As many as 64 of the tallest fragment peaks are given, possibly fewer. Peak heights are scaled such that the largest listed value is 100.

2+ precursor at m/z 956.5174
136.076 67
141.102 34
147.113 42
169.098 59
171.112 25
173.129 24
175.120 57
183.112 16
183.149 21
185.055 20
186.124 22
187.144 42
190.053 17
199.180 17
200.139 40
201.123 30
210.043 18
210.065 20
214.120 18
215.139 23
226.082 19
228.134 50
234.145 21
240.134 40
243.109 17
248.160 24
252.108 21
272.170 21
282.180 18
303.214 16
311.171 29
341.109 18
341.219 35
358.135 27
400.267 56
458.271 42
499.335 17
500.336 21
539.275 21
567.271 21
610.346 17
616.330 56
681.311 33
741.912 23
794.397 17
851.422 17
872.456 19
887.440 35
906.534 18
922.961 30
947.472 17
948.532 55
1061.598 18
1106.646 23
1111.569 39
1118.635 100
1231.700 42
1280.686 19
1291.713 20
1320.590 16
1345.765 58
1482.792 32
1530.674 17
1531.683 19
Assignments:
175.120: y1
948.532: y10
1061.598: y11
1118.635: y12
1231.700: y13
1345.765: y14
1482.792: y15
741.912: y15++
171.112: b2
567.271: b5
681.311: b6
794.397: b7
851.422: b8
947.472: b9-NH3
539.275: a5
228.134: internal-GIG
243.109: internal-GGAG
341.219: internal-IGIG
136.076: imm(Y)
Leading candidate: VAMQHNIGIGGAGVVGLYR
P(correct): 90%
Modifications: none | Monoisotopic mass: 1911.0149 Da | Matched intensity: 37% | Backbone bonds with an ion: 8 of 18 | Protein match: Non-specific lipid-transfer protein-like 2 (daf-22, G5EDP2) | Location: 383-401 | Taxon: Caenorhabditis elegans | Measured neutral mass: 1911.020 Da | Order not shown by the fragments: V1-A2, M3-Q4, G10-Y18

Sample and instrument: The study's record names Caenorhabditis elegans and Homo sapiens. Peptides were generated by digestion with trypsin. Fragmentation: HCD; instrument: Q Exactive HF.